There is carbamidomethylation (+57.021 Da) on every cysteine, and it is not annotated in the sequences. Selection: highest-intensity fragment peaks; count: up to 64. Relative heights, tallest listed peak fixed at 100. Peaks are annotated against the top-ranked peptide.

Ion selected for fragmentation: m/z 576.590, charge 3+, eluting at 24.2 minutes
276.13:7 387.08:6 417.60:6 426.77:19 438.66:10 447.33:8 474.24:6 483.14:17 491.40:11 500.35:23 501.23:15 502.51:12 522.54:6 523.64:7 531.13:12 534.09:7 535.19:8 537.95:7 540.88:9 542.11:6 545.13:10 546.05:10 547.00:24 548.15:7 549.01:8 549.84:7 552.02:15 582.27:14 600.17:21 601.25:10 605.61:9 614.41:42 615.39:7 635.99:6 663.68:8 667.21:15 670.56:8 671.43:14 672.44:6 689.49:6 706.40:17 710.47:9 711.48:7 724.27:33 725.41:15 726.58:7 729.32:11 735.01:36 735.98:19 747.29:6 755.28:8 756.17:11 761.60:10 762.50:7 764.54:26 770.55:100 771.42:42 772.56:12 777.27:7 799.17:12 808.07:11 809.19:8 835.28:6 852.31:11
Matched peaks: 276.13 (y2 +TR), 667.21 (y5 +DEM(ox)), 724.27 (y6 +G), 852.31 (y7 +Q), 426.77 (y7²⁺), 500.35 (y8²⁺ +M(ox)), 614.41 (y10²⁺ +VE), 663.68 (y11²⁺ +V), 764.54 (y14²⁺ +GGS), 808.07 (y15²⁺ +S), 729.32 (b8), 438.66 (b9²⁺ +M(ox)), 531.13 (b11²⁺ +QG), 777.27 (b15²⁺), 535.19 (y4-NH3), 835.28 (y7-NH3), 582.27 (b7-H2O), 725.41 (y6 iso1)
Candidate: ISGGSVVEM(ox)QGDEM(ox)TR [near certain, 99%]
Modifications: oxidation on M9 and oxidation on M14; Elemental formula: C67H114N20O29S2; Calculated monoisotopic mass: 1726.7502 Da; Share of listed intensity explained: 32%; Source protein: Isocitrate dehydrogenase [NADP] cytoplasmic (IDH1, O75874); Residues: 5-20; Measured neutral mass: 1726.748 Da; Order not fixed by the main ion series: G3-S5, V7-E8, D12-M14

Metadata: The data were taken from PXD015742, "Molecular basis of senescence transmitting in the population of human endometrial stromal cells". The sample derives from Homo sapiens. Digestion enzyme: trypsin. Instrument: LTQ Orbitrap Velos. Low-resolution MS/MS; allow 0.5 m/z on fragment masses.